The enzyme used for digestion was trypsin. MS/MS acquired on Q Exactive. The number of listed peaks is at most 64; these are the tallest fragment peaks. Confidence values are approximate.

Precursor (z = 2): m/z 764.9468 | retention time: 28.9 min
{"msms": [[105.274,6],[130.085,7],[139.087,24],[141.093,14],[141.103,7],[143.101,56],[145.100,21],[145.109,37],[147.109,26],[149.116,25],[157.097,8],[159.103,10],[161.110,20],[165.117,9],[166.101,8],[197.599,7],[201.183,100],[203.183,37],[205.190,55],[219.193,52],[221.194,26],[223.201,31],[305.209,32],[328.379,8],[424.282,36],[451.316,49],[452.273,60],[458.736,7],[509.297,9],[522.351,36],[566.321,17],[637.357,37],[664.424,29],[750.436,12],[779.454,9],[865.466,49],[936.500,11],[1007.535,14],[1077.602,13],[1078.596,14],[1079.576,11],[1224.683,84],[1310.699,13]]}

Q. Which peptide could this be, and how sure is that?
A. [iTRAQ8plex]-FGGALDAAAK[iTRAQ8plex]
Match probability: 99%
Other contenders: none

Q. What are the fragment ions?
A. 451.316 is y1 +K[iTRAQ8plex]; 522.351 is y2 +A; 664.424 is y4 +AA; 779.454 is y5 +D; 1077.602 is y9; 452.273 is b1 +[iTRAQ8plex]-F; 509.297 is b2 +G; 566.321 is b3 +G; 637.357 is b4 +A; 750.436 is b5 +L; 865.466 is b6 +D; 936.500 is b7 +A; 1007.535 is b8 +A; 424.282 is a1; 305.209 is cleaved tag; 1078.596 is y9 M+1

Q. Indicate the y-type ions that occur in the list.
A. y1, y2, y4, y5 and y9.

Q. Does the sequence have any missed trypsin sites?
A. None were missed.

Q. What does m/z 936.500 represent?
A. m/z 936.500 is labelled b7, which refers to the first 7 residues (FGGALDA), charge 1+.

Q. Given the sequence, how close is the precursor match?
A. Using the theoretical m/z of 764.9508, one obtains an error of -5.2 ppm.